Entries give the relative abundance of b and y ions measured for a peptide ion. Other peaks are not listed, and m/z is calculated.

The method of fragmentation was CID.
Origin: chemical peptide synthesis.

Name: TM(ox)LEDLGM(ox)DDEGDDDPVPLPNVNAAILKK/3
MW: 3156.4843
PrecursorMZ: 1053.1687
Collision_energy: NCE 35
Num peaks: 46
362.174 4 b3
388.292 2 y3
491.217 3 b4
501.376 4 y4
534.332 43 y10^2
572.413 4 y5
590.874 6 y11^2
606.244 9 b5
639.401 100 y12^2
643.450 5 y6
688.935 4 y13^2
719.328 12 b6
737.461 27 y14^2
757.493 10 y7
776.349 7 b7
794.975 8 y15^2
852.488 6 y16^2
856.561 13 y8
910.002 7 y17^2
923.385 7 b8
938.512 6 y18^2
970.604 13 y9
1003.034 8 y19^2
1038.412 10 b9
1060.547 3 y20^2
1067.657 38 y10
1118.061 17 y21^2
1153.439 7 b10
1180.741 6 y11
1191.578 15 y22^2
1220.089 53 y23^2
1276.631 19 y24^2
1277.794 42 y12
1282.481 6 b11
1334.145 31 y25^2
1339.503 6 b12
1376.862 3 y13
1454.530 3 b13
1473.915 7 y14
1506.197 2 b28^2
1569.557 4 b14
1588.942 3 y15
1684.584 13 b15
1703.969 2 y16
1818.996 1 y17
1880.705 18 b17

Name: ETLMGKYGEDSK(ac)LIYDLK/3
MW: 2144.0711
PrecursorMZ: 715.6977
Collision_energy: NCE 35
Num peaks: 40
231.098 1 b2
260.197 11 y2
326.189 9 y5^2
344.182 4 b3
375.224 24 y3
382.731 5 y6^2
467.784 6 y7^2
475.222 3 b4
505.237 2 b9^2
511.300 6 y8^2
532.244 2 b5
538.287 66 y4
562.750 2 b10^2
568.814 5 y9^2
606.266 4 b11^2
633.335 8 y10^2
651.371 59 y5
660.339 5 b6
661.846 5 y11^2
691.319 8 b12^2
743.377 10 y12^2
747.861 21 b13^2
764.455 63 y6
804.403 26 b14^2
807.425 8 y13^2
823.402 3 b7
835.935 100 y14^2
880.423 2 b8
885.935 21 b15^2
901.456 45 y15^2
934.561 21 y7
943.448 22 b16^2
957.998 38 y16^2
999.990 33 b17^2
1008.522 3 y17^2
1009.466 3 b9
1021.593 7 y8
1124.493 2 b10
1136.620 4 y9
1211.525 5 b11

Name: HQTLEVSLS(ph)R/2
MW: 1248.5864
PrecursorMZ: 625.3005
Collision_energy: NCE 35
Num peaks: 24
266.125 100 b2
305.153 10 b5^2
342.117 8 y2
354.687 3 b6^2
367.172 19 b3
398.203 5 b7^2
442.218 2 y7^2
454.745 3 b8^2
455.201 16 y3
480.257 14 b4
492.742 2 y8^2
538.245 5 b9^2
542.233 47 y4
556.771 12 y9^2
609.299 42 b5
641.302 25 y5
708.367 54 b6
770.344 7 y6
795.400 12 b7
883.428 18 y7
908.484 8 b8
984.476 94 y8
1075.482 1 b9
1112.535 9 y9